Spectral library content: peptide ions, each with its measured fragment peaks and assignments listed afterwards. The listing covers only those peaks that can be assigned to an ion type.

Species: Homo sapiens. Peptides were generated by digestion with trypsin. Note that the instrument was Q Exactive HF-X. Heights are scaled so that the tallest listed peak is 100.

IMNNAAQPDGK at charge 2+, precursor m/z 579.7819
m/z = 104.053, relInt = 13, annotation = immonium M
m/z = 129.102, relInt = 95, annotation = y1-H2O
m/z = 130.086, relInt = 20, annotation = y1-NH3
m/z = 147.112, relInt = 29, annotation = y1
m/z = 186.123, relInt = 15, annotation = y2-H2O
m/z = 204.134, relInt = 30, annotation = y2
m/z = 217.137, relInt = 83, annotation = a2
m/z = 245.132, relInt = 19, annotation = b2
m/z = 416.213, relInt = 100, annotation = y4
m/z = 527.245, relInt = 17, annotation = y5-NH3
m/z = 615.314, relInt = 27, annotation = y6
m/z = 686.350, relInt = 35, annotation = y7
m/z = 800.385, relInt = 14, annotation = y8
m/z = 914.430, relInt = 44, annotation = y9
ID confidence: almost certain

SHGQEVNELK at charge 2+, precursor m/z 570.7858
m/z = 110.071, relInt = 34, annotation = immonium H
m/z = 129.103, relInt = 47, annotation = y1-H2O
m/z = 130.086, relInt = 17, annotation = y1-NH3
m/z = 147.112, relInt = 45, annotation = y1
m/z = 195.087, relInt = 8, annotation = internal-HG
m/z = 197.103, relInt = 25, annotation = a2
m/z = 207.087, relInt = 8, annotation = b2-H2O
m/z = 225.098, relInt = 100, annotation = b2
m/z = 243.132, relInt = 7, annotation = internal-EL
m/z = 244.095, relInt = 10, annotation = internal-NE
m/z = 260.196, relInt = 41, annotation = y2
m/z = 527.272, relInt = 32, annotation = y9 2+
m/z = 539.215, relInt = 11, annotation = b5
m/z = 561.782, relInt = 9, annotation = p-H2O 2+
m/z = 638.292, relInt = 11, annotation = b6
m/z = 731.383, relInt = 8, annotation = y6
m/z = 752.337, relInt = 14, annotation = b7
m/z = 881.373, relInt = 22, annotation = b8
m/z = 916.474, relInt = 85, annotation = y8
m/z = 994.465, relInt = 8, annotation = b9
ID confidence: almost certain

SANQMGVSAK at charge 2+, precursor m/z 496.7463
m/z = 101.071, relInt = 15, annotation = immonium Q
m/z = 129.102, relInt = 55, annotation = y1-H2O
m/z = 130.086, relInt = 22, annotation = y1-NH3
m/z = 131.082, relInt = 100, annotation = a2
m/z = 147.113, relInt = 36, annotation = y1
m/z = 159.076, relInt = 42, annotation = b2
m/z = 200.139, relInt = 6, annotation = y2-H2O
m/z = 218.150, relInt = 22, annotation = y2
m/z = 273.119, relInt = 6, annotation = b3
m/z = 305.182, relInt = 54, annotation = y3
m/z = 315.167, relInt = 15, annotation = internal-GVSA
m/z = 351.683, relInt = 6, annotation = y7-H2O 2+
m/z = 404.249, relInt = 8, annotation = y4
m/z = 461.272, relInt = 66, annotation = y5
m/z = 592.314, relInt = 48, annotation = y6
m/z = 702.363, relInt = 5, annotation = y7-H2O
m/z = 703.345, relInt = 16, annotation = y7-NH3
m/z = 720.372, relInt = 10, annotation = y7
m/z = 817.387, relInt = 9, annotation = y8-NH3
m/z = 834.417, relInt = 16, annotation = y8
ID confidence: almost certain

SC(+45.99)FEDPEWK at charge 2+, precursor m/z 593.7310
m/z = 120.081, relInt = 100, annotation = immonium F
m/z = 209.041, relInt = 76, annotation = a2
m/z = 237.036, relInt = 33, annotation = b2
m/z = 333.192, relInt = 41, annotation = y2
m/z = 559.290, relInt = 91, annotation = y4
m/z = 803.369, relInt = 27, annotation = y6
ID confidence: almost certain